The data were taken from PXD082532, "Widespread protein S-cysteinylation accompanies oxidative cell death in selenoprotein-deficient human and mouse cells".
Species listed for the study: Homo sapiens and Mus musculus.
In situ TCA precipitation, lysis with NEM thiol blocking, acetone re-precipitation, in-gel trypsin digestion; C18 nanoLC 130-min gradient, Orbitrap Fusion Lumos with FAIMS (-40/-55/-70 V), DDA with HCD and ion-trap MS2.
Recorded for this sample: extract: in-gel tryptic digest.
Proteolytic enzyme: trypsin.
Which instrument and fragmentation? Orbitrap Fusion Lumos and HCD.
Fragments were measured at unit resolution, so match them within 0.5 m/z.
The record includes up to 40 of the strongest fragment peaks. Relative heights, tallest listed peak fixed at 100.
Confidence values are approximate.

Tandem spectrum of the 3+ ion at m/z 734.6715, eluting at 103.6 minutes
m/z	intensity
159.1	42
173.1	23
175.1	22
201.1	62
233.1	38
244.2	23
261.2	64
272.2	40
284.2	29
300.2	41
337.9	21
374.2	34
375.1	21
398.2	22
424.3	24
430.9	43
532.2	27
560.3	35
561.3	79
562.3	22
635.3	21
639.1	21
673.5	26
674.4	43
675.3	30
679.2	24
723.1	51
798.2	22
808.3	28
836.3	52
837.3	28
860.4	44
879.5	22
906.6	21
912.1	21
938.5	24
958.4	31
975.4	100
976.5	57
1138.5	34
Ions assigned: 284.2 is y2 +HK; 398.2 is y3 +N; 561.3 is y4 +Y; 674.4 is y5 +I; 337.9 is y5++; 860.4 is y7 +GE; 430.9 is y7++; 975.4 is y8 +N(deam); 1138.5 is y9 +Y; 261.2 is b2 +YP; 424.3 is b3 +Y; 836.3 is b6 +LWL; 233.1 is a2; 159.1 is imm(W); 562.3 is y4 iso1; 837.3 is b6 iso1; 976.5 is y8 iso1
Proposed peptides: {"YPYLWLC(nem)YN(deam)GEIYNHK": "99%"}
Mods: N-ethylmaleimide on C7 and deamidation on N9; Formula: C106H140N22O28S; Calculated mass: 2200.9928 Da; Error: -0.1 ppm; Explained intensity: 53%; Bonds covered: 10 of 15